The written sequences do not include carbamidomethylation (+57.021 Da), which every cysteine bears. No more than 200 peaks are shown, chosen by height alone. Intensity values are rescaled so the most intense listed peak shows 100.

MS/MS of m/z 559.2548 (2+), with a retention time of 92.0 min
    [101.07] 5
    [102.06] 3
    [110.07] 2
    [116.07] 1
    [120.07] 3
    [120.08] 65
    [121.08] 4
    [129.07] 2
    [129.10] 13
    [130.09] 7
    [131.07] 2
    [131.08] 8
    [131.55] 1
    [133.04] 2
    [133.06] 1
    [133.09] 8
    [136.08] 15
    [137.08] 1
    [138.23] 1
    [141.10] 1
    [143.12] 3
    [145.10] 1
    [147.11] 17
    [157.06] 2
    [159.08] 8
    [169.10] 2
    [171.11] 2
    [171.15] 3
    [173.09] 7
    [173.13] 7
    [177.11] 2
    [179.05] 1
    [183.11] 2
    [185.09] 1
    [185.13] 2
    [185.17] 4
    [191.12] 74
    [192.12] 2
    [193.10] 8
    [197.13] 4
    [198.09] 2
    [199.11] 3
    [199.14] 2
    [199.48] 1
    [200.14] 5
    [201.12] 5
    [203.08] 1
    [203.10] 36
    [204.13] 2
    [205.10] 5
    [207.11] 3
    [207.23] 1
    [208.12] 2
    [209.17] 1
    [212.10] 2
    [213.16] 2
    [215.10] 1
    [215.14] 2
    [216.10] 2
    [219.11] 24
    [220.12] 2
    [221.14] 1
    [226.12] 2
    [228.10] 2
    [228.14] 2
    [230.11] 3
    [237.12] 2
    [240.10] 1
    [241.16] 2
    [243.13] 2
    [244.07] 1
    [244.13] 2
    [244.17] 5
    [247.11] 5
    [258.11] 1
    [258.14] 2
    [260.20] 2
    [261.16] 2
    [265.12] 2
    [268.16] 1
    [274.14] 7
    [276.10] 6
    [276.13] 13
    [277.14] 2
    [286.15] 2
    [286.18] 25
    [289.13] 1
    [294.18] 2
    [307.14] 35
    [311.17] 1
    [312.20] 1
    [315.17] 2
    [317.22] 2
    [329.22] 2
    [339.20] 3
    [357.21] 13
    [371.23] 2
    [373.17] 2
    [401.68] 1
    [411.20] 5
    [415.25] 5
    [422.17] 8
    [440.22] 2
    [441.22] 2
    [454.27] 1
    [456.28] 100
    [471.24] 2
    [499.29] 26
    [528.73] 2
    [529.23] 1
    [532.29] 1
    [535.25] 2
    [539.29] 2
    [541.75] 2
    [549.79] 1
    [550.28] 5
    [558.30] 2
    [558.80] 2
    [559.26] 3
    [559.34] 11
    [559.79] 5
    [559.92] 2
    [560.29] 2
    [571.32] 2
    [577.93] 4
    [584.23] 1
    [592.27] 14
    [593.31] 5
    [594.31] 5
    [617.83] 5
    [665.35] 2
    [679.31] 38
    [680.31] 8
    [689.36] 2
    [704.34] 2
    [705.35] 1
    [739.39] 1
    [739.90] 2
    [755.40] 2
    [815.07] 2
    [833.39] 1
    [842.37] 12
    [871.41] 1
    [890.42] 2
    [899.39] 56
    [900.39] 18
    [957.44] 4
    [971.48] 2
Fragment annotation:
120.08,imm. F
121.08,imm. F 13C
129.10,y1-18
130.09,y1-17
133.04,imm. C(cam)
136.08,imm. Y
137.08,imm. Y 13C
143.12,int GL-28
147.11,y1
171.11,int GL
191.12,a2
192.12,a2 13C
205.10,int FG
219.11,b2
220.12,b2 13C
258.14,int SGL
276.13,b3
277.14,b3 13C
289.13,y2-18
307.14,y2
373.17,int SGLD
422.17,y3
535.25,y4
592.27,y5
679.31,y6
680.31,y6 13C
842.37,y7
899.39,y8
900.39,y8 13C
Candidates:
1) AFGYSGLDCK - 99%
Formula: C49H72N12O16S
Bonds covered: 8 of 9
Protein match: Mucin-13 (MUC13, Q9H3R2)
Residues: 407-416
Protein's organism: Homo sapiens
Order taken from the database: A1-F2

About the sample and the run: Source organism: Homo sapiens. The sample: material: colorectal tissue, microdissected cells (FFPE); clinical group: cancer. Note that fragmentation was by HCD.